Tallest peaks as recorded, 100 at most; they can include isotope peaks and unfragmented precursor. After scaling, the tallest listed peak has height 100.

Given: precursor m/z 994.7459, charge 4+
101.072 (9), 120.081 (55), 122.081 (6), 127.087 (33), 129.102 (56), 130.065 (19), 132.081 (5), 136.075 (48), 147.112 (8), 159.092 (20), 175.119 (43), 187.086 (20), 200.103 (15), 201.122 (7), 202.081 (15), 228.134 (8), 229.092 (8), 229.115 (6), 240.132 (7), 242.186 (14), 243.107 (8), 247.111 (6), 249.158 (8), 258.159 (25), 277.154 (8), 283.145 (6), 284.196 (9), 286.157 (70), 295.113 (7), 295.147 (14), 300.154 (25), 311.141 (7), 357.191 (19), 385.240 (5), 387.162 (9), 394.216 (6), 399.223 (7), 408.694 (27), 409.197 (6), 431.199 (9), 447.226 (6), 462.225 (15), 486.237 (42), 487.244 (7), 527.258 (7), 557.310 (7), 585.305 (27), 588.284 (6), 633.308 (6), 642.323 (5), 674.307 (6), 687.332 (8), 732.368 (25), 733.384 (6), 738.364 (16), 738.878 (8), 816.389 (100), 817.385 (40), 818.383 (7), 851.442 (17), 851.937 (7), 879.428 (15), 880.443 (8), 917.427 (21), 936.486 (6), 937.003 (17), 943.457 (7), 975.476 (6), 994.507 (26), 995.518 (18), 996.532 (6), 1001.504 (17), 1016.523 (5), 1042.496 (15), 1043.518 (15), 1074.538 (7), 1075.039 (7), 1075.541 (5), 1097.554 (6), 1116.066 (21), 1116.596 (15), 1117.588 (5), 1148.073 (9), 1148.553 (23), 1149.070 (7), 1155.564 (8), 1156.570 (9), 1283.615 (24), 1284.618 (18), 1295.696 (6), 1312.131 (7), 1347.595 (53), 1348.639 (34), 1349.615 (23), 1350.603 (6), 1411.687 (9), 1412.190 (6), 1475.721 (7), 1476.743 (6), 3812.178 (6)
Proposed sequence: VWAEVFFYLAQNNVM[Oxidation]FEGILLKPSM[Oxidation]VTPGAEATDR (0.99)
Modifications: oxidation on M15 and oxidation on M25
Elemental formula: C182H275N43O53S2
Precursor error: -1.1 ppm
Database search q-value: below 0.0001
Annotation: 175.119 y1; 462.225 y4; 816.389 y8; 408.694 y8++; 917.427 y9; 1347.595 y13; 674.307 y13++; 1475.721 y14; 738.364 y14++; 851.442 y16++; 936.486 y18++; 1074.538 y20++; 1148.073 y21++; 286.157 b2; 357.191 b3; 486.237 b4; 585.305 b5; 732.368 b6; 879.428 b7; 1042.496 b8; 1155.564 b9; 1283.615 y13-CH4SO; 1116.066 y21-CH4SO++; 258.159 a2; 200.103 AQ internal; 201.122 VT internal; 229.092 NN internal; 229.115 EV internal; 242.186 LK internal; 243.107 QN internal; 247.111 VM[Oxidation] internal; 249.158 YL-CO internal; 277.154 YL internal; 284.196 GIL internal; 300.154 AEV internal; 387.162 WAE internal; 101.072 imm(Q); 120.081 imm(F); 136.075 imm(Y); 159.092 imm(W); 409.197 y8++ iso1; 487.244 b4 iso1; 817.385 y8 iso1; 818.383 y8 iso2; 851.937 y16++ iso1; 1075.039 y20++ iso1; 1075.541 y20++ iso2; 1156.570 b9 iso1; 1284.618 y13-CH4SO iso1

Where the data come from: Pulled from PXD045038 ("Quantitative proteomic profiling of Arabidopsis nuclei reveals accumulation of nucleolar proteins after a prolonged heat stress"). This sample is of Arabidopsis thaliana origin. Sample details: strain: Col-0; material: seedling nuclei; time: 15-day-old seedlings; medium: MS medium with 1% sucrose; extract: nuclear protein extract. Digestion of the proteins employed trypsin. Acquisition instrument: Q Exactive Plus.